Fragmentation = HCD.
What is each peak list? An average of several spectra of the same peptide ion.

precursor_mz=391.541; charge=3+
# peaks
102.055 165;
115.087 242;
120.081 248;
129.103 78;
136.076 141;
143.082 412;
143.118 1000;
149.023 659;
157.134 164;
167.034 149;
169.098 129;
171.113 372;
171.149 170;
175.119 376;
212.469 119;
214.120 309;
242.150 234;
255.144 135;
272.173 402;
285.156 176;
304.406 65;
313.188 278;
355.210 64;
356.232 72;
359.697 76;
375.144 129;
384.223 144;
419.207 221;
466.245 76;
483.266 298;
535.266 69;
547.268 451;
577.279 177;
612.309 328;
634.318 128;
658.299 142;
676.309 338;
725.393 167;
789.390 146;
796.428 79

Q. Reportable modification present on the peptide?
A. Yes, oxidation on M9.

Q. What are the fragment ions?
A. 102.06 -> immonium E | 115.09 -> int AA-CO | 143.08 -> int AA | 143.12 -> a2 | 171.11 -> b2 | 175.12 -> y1 | 214.12 -> int AAA | 242.15 -> b3 | 255.14 -> y2-NH3 | 272.17 -> y2 | 313.19 -> b4 | 355.21 -> y3-CH4SO | 356.23 -> a5 | 384.22 -> b5 | 419.21 -> y3 | 483.27 -> y4-CH4SO | 547.27 -> y4 | 612.31 -> y5-CH4SO | 658.30 -> y5-H2O | 676.31 -> y5 | 725.39 -> y6-CH4SO | 789.39 -> y6 | 796.43 -> y7-CH4SO

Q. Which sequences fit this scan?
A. {"AVAAALEQM[+15.9949]PR": 0.99}

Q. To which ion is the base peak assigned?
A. That's a2 at m/z 143.118, in other words the first 2 residues (AV), charge 1+, minus CO.